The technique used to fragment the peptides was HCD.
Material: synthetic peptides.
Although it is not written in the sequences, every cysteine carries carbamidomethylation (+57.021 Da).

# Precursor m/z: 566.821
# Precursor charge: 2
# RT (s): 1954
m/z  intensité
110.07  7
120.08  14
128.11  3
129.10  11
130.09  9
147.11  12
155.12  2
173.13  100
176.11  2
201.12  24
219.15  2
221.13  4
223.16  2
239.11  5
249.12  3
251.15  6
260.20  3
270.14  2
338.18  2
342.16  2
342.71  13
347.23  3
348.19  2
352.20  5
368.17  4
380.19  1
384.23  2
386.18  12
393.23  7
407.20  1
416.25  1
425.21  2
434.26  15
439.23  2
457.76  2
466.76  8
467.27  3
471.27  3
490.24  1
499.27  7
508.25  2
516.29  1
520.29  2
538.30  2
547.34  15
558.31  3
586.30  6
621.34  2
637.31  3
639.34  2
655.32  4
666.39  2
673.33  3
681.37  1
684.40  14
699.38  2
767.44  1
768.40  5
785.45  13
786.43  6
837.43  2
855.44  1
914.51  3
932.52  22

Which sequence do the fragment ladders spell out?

Given a precursor m/z of 566.821 and a charge of 2+, the neutral mass equals 1131.627 Da.

The y-ion series, read from the C-terminus, with a start of 19.018 (water plus a proton):
y1 147.11: +128.09 = K
y2 260.20: +113.09 = L/I
y3 347.23: +87.03 = S
y4 434.26: +87.03 = S
y5 547.34: +113.08 = L/I
y6 684.40: +137.06 = H
y7 785.45: +101.05 = T
y8 932.52: +147.07 = F
Intact peptide (MH+) less the final y ion: 200.11 = possibly L/I + S, or T + V (order not shown)

b ions in order from the N-terminus, measured from a proton (1.007):
b2 201.12: +200.11 = possibly L/I + S, or T + V (order not shown)
b3 348.19: +147.07 = F
b5 586.30: +238.11 = possibly H + T (order not shown)
b6 699.38: +113.08 = L/I

Partial sequence: <gap 200.11>FTHLSSLK. L = Leu or Ile.

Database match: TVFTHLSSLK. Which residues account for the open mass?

200.11 Da is TV, whose residues add up to 200.116.
Its calculated mass is 1131.629 Da, and the precursor gives 1131.627.

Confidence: 99%
Peak identities: 110.07 = immonium H, 120.08 = immonium F, 129.10 = y1-H2O, 130.09 = y1-NH3, 147.11 = y1, 173.13 = a2, 201.12 = b2, 221.13 = internal-FT-CO, 223.16 = internal-HL-CO, 239.11 = internal-TH, 249.12 = internal-FT, 251.15 = internal-HL, 260.20 = y2, 338.18 = internal-HLS, 342.71 = y6^2, 347.23 = y3, 348.19 = b3, 352.20 = internal-THL, 368.17 = internal-FTH-H2O, 384.23 = y7-H2O^2, 386.18 = internal-FTH, 393.23 = y7^2, 416.25 = y4-H2O, 425.21 = internal-HLSS, 434.26 = y4, 439.23 = internal-THLS, 457.76 = y8-H2O^2, 466.76 = y8^2, 499.27 = internal-FTHL, 516.29 = y9^2, 547.34 = y5, 558.31 = parent-NH3^2, 586.30 = b5, 666.39 = y6-H2O, 681.37 = b6-H2O, 684.40 = y6, 699.38 = b6, 767.44 = y7-H2O, 768.40 = b7-H2O, 785.45 = y7, 855.44 = b8-H2O, 914.51 = y8-H2O, 932.52 = y8